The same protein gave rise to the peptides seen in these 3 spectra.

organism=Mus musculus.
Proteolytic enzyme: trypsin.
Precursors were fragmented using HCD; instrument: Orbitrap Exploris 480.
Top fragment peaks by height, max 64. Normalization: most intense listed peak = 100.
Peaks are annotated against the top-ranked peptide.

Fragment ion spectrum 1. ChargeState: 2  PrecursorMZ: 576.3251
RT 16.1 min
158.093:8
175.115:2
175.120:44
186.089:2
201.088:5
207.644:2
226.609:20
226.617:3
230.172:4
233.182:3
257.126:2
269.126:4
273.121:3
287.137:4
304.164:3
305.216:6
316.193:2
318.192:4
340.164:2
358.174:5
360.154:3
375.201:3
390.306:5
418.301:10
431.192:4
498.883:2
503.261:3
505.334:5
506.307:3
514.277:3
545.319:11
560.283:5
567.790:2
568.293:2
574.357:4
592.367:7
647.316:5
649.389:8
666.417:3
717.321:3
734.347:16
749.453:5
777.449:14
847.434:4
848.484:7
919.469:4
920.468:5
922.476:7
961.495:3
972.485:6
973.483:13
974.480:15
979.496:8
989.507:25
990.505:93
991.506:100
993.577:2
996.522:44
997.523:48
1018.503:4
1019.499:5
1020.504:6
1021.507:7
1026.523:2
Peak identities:
175.120: y1
304.164: y2
375.201: y3
503.261: y4
560.283: y5
647.316: y6
734.347: y7
418.301: b1
505.334: b2
592.367: b3
649.389: b4
777.449: b5
848.484: b6
158.093: y1-NH3
287.137: y2-NH3
358.174: y3-NH3
717.321: y7-NH3
574.357: b3-H2O
390.306: a1
749.453: a5
257.126: internal GQA
273.121: internal SGQ
360.154: internal SSGQ
305.216: intact tag
ID: (tmtpro)-LSSGQAER (prob. 0.99)

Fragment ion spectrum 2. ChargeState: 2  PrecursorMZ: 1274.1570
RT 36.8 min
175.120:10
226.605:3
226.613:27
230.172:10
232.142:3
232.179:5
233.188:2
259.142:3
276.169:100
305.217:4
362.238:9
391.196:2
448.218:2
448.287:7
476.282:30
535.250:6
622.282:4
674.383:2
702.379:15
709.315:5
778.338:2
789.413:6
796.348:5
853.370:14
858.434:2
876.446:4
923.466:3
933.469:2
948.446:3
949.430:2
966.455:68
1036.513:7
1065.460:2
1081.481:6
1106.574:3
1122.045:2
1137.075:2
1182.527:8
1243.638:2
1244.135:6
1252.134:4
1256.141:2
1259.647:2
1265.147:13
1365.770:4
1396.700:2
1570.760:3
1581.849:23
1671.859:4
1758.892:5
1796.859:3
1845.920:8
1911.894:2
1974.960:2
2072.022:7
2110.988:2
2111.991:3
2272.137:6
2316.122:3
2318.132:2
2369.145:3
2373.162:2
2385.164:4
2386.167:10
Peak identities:
175.120: y1
276.169: y2
391.196: y3
448.218: y4
535.250: y5
622.282: y6
709.315: y7
796.348: y8
853.370: y9
966.455: y10
1081.481: y11
1182.527: y12
1671.859: y14
1758.892: y15
1845.920: y16
923.466: y16++
1974.960: y17
2072.022: y18
1036.513: y18++
362.238: b1
476.282: b2
702.379: b4
789.413: b5
876.446: b6
933.469: b7
1365.770: b8
1581.849: b10
2272.137: b18
2373.162: b19
259.142: y2-NH3
778.338: y8-H2O
948.446: y10-H2O
949.430: y10-NH3
858.434: b6-H2O
448.287: a2
674.383: a4
1265.147: p-H2O++
305.217: intact tag
ID: (tmtpro)-GNPESSGK(tmtpro)TDLGSSSSGDTR (prob. 0.99)

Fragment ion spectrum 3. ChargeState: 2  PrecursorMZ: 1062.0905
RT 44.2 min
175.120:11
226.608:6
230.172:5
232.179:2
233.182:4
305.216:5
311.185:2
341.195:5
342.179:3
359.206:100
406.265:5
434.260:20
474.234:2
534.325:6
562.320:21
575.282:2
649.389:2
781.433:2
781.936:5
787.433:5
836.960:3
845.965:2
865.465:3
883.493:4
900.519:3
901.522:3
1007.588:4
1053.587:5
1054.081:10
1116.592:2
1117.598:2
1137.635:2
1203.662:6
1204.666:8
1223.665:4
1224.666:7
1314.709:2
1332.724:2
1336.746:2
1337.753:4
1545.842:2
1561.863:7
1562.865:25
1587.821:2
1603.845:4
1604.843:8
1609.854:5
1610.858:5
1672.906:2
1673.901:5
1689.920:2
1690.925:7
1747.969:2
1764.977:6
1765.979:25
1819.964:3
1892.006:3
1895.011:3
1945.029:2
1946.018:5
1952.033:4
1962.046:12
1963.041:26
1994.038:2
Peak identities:
175.120: y1
359.206: y3
474.234: y4
575.282: y5
1007.588: y6
1223.665: y8
1336.746: y9
1561.863: y11
781.433: y11++
1689.920: y12
434.260: b1
562.320: b2
787.433: b4
900.519: b5
1116.592: b7
1764.977: b10
341.195: y3-H2O
342.179: y3-NH3
1672.906: y12-NH3
883.493: b5-NH3
406.265: a1
534.325: a2
649.389: internal SEK(tmtpro)
305.216: intact tag
901.522: b5 M+1
1117.598: b7 M+1
ID: (tmtpro)-EQPQLSEK(tmtpro)TDPSR (prob. 0.99)

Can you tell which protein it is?
G protein-regulated inducer of neurite outgrowth 1 (Gprin1, Q3UNH4).

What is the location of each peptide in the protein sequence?
LSSGQAER (376-383), GNPESSGKTDLGSSSSGDTR (420-439), EQPQLSEKTDPSR (588-600).

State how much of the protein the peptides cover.
Covered: 41 of 932 residues = 4%.